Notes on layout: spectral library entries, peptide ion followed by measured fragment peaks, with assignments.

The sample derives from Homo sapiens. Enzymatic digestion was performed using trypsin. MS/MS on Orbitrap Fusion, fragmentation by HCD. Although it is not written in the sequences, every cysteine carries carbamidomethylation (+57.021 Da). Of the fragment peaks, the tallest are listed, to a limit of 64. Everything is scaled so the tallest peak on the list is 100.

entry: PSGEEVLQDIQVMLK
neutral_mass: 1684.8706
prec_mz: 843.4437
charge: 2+
MZ: [120.080,129.103,130.086,147.113,157.097,163.112,185.092,187.071,224.104,228.133,229.118,242.114,242.150,244.093,259.092,260.197,274.103,316.113,325.150,341.218,343.162,353.145,357.177,371.157,391.238,403.146,415.182,454.190,456.248,472.199,482.192,485.240,490.306,500.199,502.215,567.278,571.271,581.261,584.305,598.319,599.268,601.336,618.364,684.355,697.392,712.351,731.449,808.414,828.427,840.405,846.478,955.440,956.468,957.499,974.537,1068.525,1087.619,1186.688,1196.563,1197.585,1295.656,1315.728,1501.790,1588.841]
I: [13,20,11,24,25,26,21,10,15,9,9,18,16,10,12,24,10,16,9,8,22,10,32,58,39,18,9,16,19,14,22,13,36,81,10,13,34,13,15,12,63,10,32,15,18,25,32,11,12,23,49,44,13,22,57,13,100,38,19,10,11,26,16,19]
annotation: [null,"y1-H2O","y1-NH3","y1","a2",null,"b2","internal GE","b3-H2O","internal QV","internal EV","b3","internal LQ","internal QD","internal EE","y2","internal SGE","internal GEE",null,"internal VLQ","a4","b4-H2O","internal LQD","b4","y3","internal SGEE","internal GEEV",null,"internal VLQD",null,"b5-H2O","internal QDIQ","y4","b5",null,null,"a6","b6-H2O",null,null,"b6","y5-NH3","y5","a7",null,"b7","y6",null,null,"b8","y7","b9",null,"y8-NH3","y8","b10","y9","y10",null,null,"b12","y11","y13","y14"]
Assignment confidence: 99%

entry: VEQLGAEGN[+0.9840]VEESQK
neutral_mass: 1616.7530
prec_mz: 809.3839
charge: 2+
MZ: [122.095,129.102,132.629,136.074,136.201,141.641,141.655,141.751,148.048,148.058,148.081,162.666,169.082,201.123,226.118,229.119,242.148,246.149,258.107,325.186,357.175,362.206,521.273,563.977,571.291,620.294,642.323,719.357,732.314,831.381,847.433,891.404,907.480,944.480,977.545,989.455,1020.463,1041.533,1147.523,1148.503,1261.605,1421.601,1422.578]
I: [12,14,11,11,10,11,15,12,34,62,25,12,15,26,20,31,14,14,21,28,82,26,38,16,21,37,23,35,42,19,21,46,22,37,62,31,32,100,56,95,34,38,31]
annotation: [null,"y1-H2O",null,null,null,null,null,null,null,null,null,null,null,"a2",null,"b2",null,null,"internal GAE",null,"b3","y3",null,null,null,"y5",null,"y6",null,null,null,"y8",null,null,null,null,"y9",null,null,"y11","y12",null,null]
Assignment confidence: 95%

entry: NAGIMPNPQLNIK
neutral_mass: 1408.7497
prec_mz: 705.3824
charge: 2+
MZ: [120.080,129.102,130.086,136.075,141.066,143.118,147.112,158.092,159.076,163.111,167.082,169.060,171.112,175.118,185.092,185.164,186.088,187.071,204.134,212.103,226.118,238.118,243.109,256.129,260.198,311.172,327.203,328.202,355.196,356.194,357.122,404.251,437.217,453.246,462.271,487.324,525.302,550.297,568.309,656.899,664.338,712.437,714.419,732.347,771.436,777.427,783.463,817.408,826.473,863.384,884.521,906.506,922.496,923.534,965.495,983.582,1010.460,1054.582,1141.670,1143.690,1154.553,1167.640,1224.678,1304.616]
I: [17,14,6,14,7,7,11,16,9,9,7,6,6,8,10,7,65,10,9,15,9,12,64,17,6,7,18,21,22,31,6,9,12,16,8,11,8,8,6,6,13,55,19,10,46,9,9,7,8,7,41,9,6,100,7,13,6,55,12,6,7,7,12,6]
annotation: [null,"y1-H2O","y1-NH3",null,null,"internal GI-CO","y1","a2",null,null,null,"b2-NH3","internal GI",null,null,null,"b2",null,null,"internal PN","internal PQ",null,"b3",null,"y2",null,null,null,null,"b4",null,null,"internal PNPQ","internal NPQL","y8++","y4",null,"internal PNPQL",null,null,"internal PNPQLN","y6",null,null,null,null,null,null,"y7",null,null,"y8-NH3",null,"y8",null,null,null,"y9",null,null,null,null,"y11",null]
Assignment confidence: 99%

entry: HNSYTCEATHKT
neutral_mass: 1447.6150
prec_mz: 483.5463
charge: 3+
MZ: [129.102,133.043,136.076,147.113,171.076,173.452,175.119,202.082,207.088,219.079,223.107,235.083,237.610,239.113,248.114,248.161,252.109,262.086,266.161,288.203,290.080,291.119,293.125,301.637,310.153,321.130,327.635,339.141,367.209,385.222,393.189,413.225,421.183,438.245,456.268,462.161,466.243,474.211,485.193,486.268,502.204,539.289,549.277,557.308,567.292,581.218,585.241,588.286,599.224,603.252,620.280,649.297,650.323,654.267,668.341,672.277,686.348,720.331,727.321,746.275,763.288,828.361,846.372,892.313]
I: [30,29,24,7,6,7,7,4,5,8,4,5,12,11,5,17,36,7,23,7,7,8,6,7,9,7,5,27,12,24,7,12,7,11,100,5,5,11,5,8,29,4,8,13,5,4,26,4,4,13,4,6,5,7,7,12,10,9,6,5,4,5,9,5]
annotation: [null,"C(cam) immonium","Y immonium",null,null,null,null,"internal NS",null,null,null,"b2-NH3",null,"internal TH",null,"y2","b2","internal TC","internal HK",null,"internal CE",null,"b5-H2O++",null,"internal ATH","b3-H2O",null,"b3","y3-H2O","y3",null,null,null,"internal ATHK",null,null,null,"y8++",null,"y4","b4","y5-H2O",null,"y5",null,null,"b5-H2O",null,null,"b5",null,null,null,null,"y6-H2O",null,"y6",null,null,null,"b6","y7-H2O","y7","b7"]
Assignment confidence: 99%